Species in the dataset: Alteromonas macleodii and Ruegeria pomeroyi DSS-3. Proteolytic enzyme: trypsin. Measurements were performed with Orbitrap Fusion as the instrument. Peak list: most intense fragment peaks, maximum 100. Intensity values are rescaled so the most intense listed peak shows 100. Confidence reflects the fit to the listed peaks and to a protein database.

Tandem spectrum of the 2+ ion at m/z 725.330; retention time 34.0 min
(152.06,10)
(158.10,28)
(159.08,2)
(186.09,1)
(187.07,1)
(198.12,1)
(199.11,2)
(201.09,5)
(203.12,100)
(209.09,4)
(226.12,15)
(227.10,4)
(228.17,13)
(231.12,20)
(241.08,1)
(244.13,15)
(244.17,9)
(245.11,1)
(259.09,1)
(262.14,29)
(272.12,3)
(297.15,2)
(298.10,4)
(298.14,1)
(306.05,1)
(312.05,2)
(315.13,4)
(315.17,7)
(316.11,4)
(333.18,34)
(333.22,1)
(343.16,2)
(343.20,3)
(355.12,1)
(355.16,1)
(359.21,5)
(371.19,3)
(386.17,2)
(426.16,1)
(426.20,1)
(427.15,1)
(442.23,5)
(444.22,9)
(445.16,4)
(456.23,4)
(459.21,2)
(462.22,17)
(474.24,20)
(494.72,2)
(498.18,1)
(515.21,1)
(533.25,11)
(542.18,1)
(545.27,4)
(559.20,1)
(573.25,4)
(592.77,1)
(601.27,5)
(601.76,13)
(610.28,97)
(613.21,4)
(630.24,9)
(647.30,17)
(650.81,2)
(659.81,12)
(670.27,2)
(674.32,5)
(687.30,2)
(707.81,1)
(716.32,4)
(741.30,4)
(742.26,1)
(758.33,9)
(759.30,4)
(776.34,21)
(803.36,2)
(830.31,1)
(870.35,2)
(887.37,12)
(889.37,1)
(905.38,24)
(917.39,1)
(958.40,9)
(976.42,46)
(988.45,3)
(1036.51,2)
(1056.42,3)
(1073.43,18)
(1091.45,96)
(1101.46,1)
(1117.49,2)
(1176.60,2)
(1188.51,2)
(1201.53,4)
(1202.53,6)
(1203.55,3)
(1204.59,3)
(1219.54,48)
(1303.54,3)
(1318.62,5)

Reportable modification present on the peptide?
No.

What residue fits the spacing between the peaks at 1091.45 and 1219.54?
A residue mass of 128.09, that of lysine (K), matches the observed gap of 128.09.

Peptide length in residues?
Residues: 13.

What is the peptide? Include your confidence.
MVKDAEENAEADK 99%

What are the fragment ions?
203.12 a2, 610.28 y11++, 1091.45 y10, 1219.54 y11, 976.42 y9, 333.18 y3, 262.14 y2, 905.38 y8, 776.34 y7, 231.12 b2, 474.24 b4, 1073.43 y10-H2O, 647.30 y6, 462.22 y4, 244.13 y2-H2O, 601.76 y11-NH3++, 228.17 int(VK), 887.37 y8-H2O, 659.81 y12++, 533.25 y5, 958.40 y9-H2O, 758.33 y7-H2O, 315.17 y3-H2O, 1202.53 y11-NH3, 201.09 int(AE), 601.27 y11-H2O++, 674.32 b6, 359.21 b3, 1318.62 y12, 315.13 int(ENA), 316.11 int(DAE), 716.32 precursor-H2O++, 1201.53 y11-H2O, 298.10 int(DAE-H2O), 545.27 b5, 445.16 int(DAEE), 456.23 b4-H2O, 272.12 int(AEA), 1303.54 b12, 988.45 b9, 343.20 int(VKD), 1117.49 b10, 159.08 int(DA-CO), 803.36 b7, 494.72 b9++, 650.81 y12-H2O++, 386.17 int(NAEA), 459.21 b8++, 1188.51 b11, 259.09 int(EE), 245.11 y2-NH3, 187.07 int(DA), 241.08 int(EE-H2O), 186.09 int(NA)

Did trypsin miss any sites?
Missed cleavage count: 1; located after K3.